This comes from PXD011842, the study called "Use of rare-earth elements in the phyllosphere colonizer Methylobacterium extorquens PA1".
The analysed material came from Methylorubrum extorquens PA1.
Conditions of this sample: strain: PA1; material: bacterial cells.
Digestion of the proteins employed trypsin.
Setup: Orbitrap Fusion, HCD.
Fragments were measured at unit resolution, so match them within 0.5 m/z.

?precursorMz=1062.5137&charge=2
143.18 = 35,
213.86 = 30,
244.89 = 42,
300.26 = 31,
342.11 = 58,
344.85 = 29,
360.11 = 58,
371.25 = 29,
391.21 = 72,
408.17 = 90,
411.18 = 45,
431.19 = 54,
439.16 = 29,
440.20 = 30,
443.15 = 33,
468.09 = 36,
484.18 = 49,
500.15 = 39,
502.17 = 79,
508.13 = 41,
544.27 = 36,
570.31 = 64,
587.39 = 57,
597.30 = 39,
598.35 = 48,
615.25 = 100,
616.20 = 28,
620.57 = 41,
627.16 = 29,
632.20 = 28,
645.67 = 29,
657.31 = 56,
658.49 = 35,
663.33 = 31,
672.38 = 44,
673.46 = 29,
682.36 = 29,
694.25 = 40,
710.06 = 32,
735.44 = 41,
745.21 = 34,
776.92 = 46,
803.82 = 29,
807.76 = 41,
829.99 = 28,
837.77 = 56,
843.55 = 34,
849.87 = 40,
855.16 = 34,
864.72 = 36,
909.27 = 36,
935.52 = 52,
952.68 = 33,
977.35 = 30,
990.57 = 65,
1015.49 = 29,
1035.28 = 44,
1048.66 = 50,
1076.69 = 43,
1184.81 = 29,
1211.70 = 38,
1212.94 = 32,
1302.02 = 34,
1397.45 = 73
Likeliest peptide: AADEDLIGQYIAEDLVNM(+15.99)K
Match probability: 99%
PTMs: oxidation on M18; Theoretical neutral mass: 2123.0093 Da; Error: +1.7 ppm; Bond coverage: 10 of 18; Protein match: DNA-directed RNA polymerase subunit beta (rpoB, A9W8N8); Protein's organism: Methylorubrum extorquens; Observed mass: 2123.013 Da; Order taken from the database: D3-D5, I7-Q9, L15-V16, N17-K19
Peaks accounted for:
* 143.18 = b2
* 408.17 = y3
* 484.18 = b5-H2O
* 502.17 = b5
* 597.30 = b6-H2O
* 615.25 = b6
* 616.20 = b6 isotope
* 620.57 = y5
* 735.44 = y6
* 864.72 = y7
* 935.52 = y8
* 1048.66 = y9
* 1076.69 = b10
* 1211.70 = y10